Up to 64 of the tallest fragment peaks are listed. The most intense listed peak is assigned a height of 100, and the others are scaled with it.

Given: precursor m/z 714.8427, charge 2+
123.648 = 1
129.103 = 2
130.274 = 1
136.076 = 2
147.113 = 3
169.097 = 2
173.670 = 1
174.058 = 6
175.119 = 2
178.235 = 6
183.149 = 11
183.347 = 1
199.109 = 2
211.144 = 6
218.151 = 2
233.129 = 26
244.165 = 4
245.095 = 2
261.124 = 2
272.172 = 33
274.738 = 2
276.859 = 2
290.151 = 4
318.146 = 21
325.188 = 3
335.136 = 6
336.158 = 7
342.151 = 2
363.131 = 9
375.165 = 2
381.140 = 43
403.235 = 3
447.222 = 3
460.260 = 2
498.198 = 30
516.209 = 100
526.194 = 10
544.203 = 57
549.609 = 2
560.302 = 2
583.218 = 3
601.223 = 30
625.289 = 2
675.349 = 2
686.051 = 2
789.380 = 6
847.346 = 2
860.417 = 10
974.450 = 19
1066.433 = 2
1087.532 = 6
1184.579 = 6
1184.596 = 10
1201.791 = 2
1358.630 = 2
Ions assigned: 147.113: y1 +K, 218.151: y2 +A, 447.222: y4 +ND, 560.302: y5 +I, 789.380: y7 +ND, 860.417: y8 +A, 974.450: y9 +N, 1087.532: y10 +I, 1184.596: y11 +P, 174.058: b1 +(+42.01)-M, 245.095: b2 +A, 342.151: b3 +P, 129.103: y1-H2O
Assignment: (+42.01)-MAPINANDINDAK, probability 90%
PTMs: acetylation on the N-terminus | Formula: C59H97N17O22S | Theoretical neutral mass: 1427.6715 Da | Explained intensity: 14% | Observed mass: 1427.671 Da | Residues the ladder does not order: N7-D8, N10-D11

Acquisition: Organisms in this study: Spodoptera frugiperda and Trichoplusia ni. Conditions of this sample: strain: High Five; material: cells; extract: tryptic peptides, high pH reversed-phase prefractionated; method: MaxQuant Andromeda peak list, HCD FTMS. The proteins were cleaved with trypsin. The software merged each recognised isotope cluster into one peak at charge 1.